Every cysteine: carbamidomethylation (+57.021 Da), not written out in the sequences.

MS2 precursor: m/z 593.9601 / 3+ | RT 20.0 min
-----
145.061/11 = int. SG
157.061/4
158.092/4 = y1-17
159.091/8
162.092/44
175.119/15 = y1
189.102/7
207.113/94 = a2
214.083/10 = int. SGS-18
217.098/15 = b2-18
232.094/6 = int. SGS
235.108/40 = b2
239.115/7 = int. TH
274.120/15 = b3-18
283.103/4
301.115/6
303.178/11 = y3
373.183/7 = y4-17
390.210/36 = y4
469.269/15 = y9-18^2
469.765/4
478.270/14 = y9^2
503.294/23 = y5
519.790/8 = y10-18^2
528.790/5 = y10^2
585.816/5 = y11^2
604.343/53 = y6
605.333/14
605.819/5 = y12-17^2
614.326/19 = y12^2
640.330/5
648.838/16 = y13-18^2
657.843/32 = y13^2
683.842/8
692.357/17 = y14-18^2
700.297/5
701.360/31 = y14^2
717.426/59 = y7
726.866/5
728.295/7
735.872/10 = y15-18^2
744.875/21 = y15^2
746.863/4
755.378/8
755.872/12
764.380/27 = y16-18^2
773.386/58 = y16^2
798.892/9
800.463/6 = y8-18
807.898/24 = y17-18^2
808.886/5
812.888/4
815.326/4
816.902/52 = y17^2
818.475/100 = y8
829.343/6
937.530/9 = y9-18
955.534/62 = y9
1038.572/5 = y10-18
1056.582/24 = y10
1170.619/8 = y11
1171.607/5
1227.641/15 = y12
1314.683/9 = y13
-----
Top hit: FSGSSSGNTHTLTISGAR - 99%
Modifications: none
Formula: C73H118N24O28
Theoretical neutral mass: 1778.8547 Da
Precursor mass error: +2.1 ppm
Backbone bonds with an ion: 16 of 17
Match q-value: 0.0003
Observed mass: 1778.858 Da

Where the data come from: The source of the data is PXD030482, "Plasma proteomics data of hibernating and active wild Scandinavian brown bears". Sample from Ursus arctos arctos. Sample details: material: blood plasma (EDTA); extract: 50K MWCO filter permeate. Proteins were subjected to digestion with trypsin. Data were collected with HCD fragmentation on Q Exactive HF.